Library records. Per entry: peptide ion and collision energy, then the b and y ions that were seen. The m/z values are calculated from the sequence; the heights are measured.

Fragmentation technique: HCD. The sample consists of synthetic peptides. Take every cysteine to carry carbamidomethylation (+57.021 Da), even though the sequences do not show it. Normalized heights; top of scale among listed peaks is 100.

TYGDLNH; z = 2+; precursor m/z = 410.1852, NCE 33
156.077: 100 = y1+; 265.118: 4 = b2+; 270.120: 23 = y2+;
383.204: 11 = y3+; 498.231: 5 = y4+; 555.252: 39 = y5+;
718.315: 6 = y6+

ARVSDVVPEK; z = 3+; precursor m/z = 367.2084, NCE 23
147.113: 8 = y1+; 187.108: 11 = y3++; 236.642: 2 = y4++;
265.140: 1 = b5++; 276.155: 7 = y2+; 314.674: 3 = b6++;
373.208: 90 = y3+; 414.246: 1 = b4+; 472.277: 15 = y4+;
529.273: 51 = b5+; 571.345: 2 = y5+; 628.341: 100 = b6+;
727.410: 4 = b7+

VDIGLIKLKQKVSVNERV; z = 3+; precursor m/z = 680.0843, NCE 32
118.086: 3 = y1+; 215.103: 37 = b2+; 274.187: 9 = y2+;
328.187: 4 = b3+; 385.208: 21 = b4+; 403.230: 3 = y3+;
465.772: 11 = y8++; 498.292: 10 = b5+; 517.273: 13 = y4+;
529.801: 4 = y9++; 554.858: 3 = b10++; 593.849: 12 = y10++;
616.341: 13 = y5+; 618.906: 18 = b11++; 650.391: 17 = y11++;
668.440: 8 = b12++; 703.373: 91 = y6+; 714.438: 51 = y12++;
770.980: 48 = y13++; 802.442: 67 = y7+; 827.522: 20 = y14++;
852.555: 7 = b8+; 856.033: 100 = y15++; 912.575: 41 = y16++;
930.537: 21 = y8+; 970.089: 38 = y17++; 980.650: 4 = b9+;
1058.595: 17 = y9+; 1108.709: 3 = b10+; 1186.690: 13 = y10+;
1299.774: 8 = y11+

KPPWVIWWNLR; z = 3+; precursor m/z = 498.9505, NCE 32
175.119: 14 = y1+; 226.155: 8 = b2+; 255.147: 2 = b4++;
288.203: 6 = y2+; 304.681: 2 = b5++; 387.706: 3 = y5++;
402.246: 35 = y3+; 509.287: 14 = b4+; 588.325: 92 = y4+;
608.355: 64 = b5+; 721.440: 31 = b6+; 774.405: 100 = y5+;
887.489: 14 = y6+; 907.519: 7 = b7+